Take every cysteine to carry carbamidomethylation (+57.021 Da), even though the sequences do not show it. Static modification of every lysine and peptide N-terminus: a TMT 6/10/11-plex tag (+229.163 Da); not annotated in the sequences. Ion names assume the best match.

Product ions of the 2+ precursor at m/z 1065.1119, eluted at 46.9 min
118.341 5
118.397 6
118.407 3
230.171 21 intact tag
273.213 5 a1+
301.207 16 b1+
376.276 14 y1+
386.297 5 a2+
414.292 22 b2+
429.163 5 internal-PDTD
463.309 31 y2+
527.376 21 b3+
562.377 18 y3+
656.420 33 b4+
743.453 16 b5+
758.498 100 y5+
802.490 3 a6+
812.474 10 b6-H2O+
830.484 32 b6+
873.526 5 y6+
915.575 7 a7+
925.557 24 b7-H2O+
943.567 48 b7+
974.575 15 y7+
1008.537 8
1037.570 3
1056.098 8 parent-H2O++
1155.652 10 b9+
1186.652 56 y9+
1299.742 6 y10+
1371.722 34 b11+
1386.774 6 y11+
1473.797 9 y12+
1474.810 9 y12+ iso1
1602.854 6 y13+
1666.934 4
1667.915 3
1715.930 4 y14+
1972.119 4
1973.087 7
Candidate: ALLESSLPDTDPVVSK
Posterior probability: 99%
PTMs: only the fixed ones | Molecular formula: C89[13C]8H163N19[15N]2O31 | Calculated monoisotopic mass: 2128.2033 Da | Explained intensity: 94% | Residues whose order the peaks leave open: P8-D9, P12-V13

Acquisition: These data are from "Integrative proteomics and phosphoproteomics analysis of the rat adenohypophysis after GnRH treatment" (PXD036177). Biological source: Rattus norvegicus. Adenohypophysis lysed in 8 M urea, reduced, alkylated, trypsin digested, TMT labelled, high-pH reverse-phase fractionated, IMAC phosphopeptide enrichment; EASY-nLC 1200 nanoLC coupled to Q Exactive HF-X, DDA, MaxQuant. Experimental condition: material: adenohypophysis; multiplexed conditions: negative control and GnRH (gonadorelin) treated. The protease here was trypsin. Frag. method: HCD.